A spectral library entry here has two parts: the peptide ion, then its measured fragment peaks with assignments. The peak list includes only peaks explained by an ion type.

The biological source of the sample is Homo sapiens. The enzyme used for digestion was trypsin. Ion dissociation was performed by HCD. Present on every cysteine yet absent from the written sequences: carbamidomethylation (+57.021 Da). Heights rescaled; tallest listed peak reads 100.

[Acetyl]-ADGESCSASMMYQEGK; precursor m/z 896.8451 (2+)
129.102 = 26% <y1-H2O>
133.043 = 16% <Imm-C(cam)>
136.076 = 16% <Imm-Y>
187.071 = 41% <internal-GE>
201.087 = 38% <a2>
204.134 = 66% <y2>
211.071 = 58% <b2-H2O>
220.076 = 19% <internal-SC-CO>
229.082 = 78% <b2>
248.071 = 17% <internal-SC>
256.093 = 22% <internal-GES-H2O>
258.109 = 20% <a3>
263.089 = 15% <internal-MM>
268.093 = 28% <b3-H2O>
274.103 = 48% <internal-GES>
286.103 = 100% <b3>
292.129 = 30% <internal-YQ>
302.098 = 21% <internal-DGE>
315.166 = 58% <y3-H2O>
333.177 = 62% <y3>
387.151 = 27% <a4>
397.135 = 36% <b4-H2O>
415.146 = 69% <b4>
443.224 = 38% <y4-H2O>
444.208 = 60% <y4-NH3>
461.235 = 73% <y4>
484.167 = 41% <b5-H2O>
502.178 = 26% <b5>
624.299 = 92% <y5>
755.338 = 55% <y6>
802.267 = 14% <b8-H2O>
886.381 = 52% <y7>
889.300 = 19% <b9-H2O>
973.411 = 91% <y8>
1044.447 = 46% <y9>
1131.481 = 77% <y10>
1291.506 = 23% <y11>
1292.514 = 23% <y11 M+1>
1378.545 = 44% <y12>
Estimated probability: 0.99